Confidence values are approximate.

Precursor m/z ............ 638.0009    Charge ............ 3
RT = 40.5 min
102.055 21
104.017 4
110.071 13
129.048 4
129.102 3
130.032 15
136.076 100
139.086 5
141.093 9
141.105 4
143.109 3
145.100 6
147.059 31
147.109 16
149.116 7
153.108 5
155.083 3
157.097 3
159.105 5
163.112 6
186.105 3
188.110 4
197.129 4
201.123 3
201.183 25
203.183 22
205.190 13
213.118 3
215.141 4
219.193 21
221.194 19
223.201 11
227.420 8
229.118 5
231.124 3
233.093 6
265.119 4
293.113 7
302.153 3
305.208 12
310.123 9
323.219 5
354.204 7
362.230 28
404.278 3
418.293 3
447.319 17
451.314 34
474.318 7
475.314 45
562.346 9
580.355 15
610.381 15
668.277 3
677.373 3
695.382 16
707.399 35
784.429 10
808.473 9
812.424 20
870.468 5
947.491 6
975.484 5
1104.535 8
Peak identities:
m/z 102.055: imm(E)
m/z 136.076: imm(Y)
m/z 201.123: LD-CO internal
m/z 229.118: LD internal
m/z 293.113: YE internal
m/z 305.208: whole tag
m/z 362.230: b1
m/z 447.319: a2
m/z 451.314: y1
m/z 475.314: b2
m/z 562.346: y2-H2O
m/z 580.355: y2
m/z 610.381: a3
m/z 677.373: y3-H2O
m/z 695.382: y3
m/z 784.429: a4
m/z 808.473: y4
m/z 812.424: b4
m/z 947.491: a5
m/z 975.484: b5
m/z 1104.535: b6
Hits:
  (itraq8)-GLYC(pam)YELDEK(itraq8) (prob. 75%)
  another sequence or form (prob. 25%)

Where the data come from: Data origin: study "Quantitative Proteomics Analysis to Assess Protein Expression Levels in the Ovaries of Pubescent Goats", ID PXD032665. The sample was prepared from Capra hircus. The sample: strain: Anhui white goat; material: ovary; itraq mix: prepubertal and pubertal ovaries. Digest: trypsin. The experiment used Q Exactive HF as its mass spectrometer.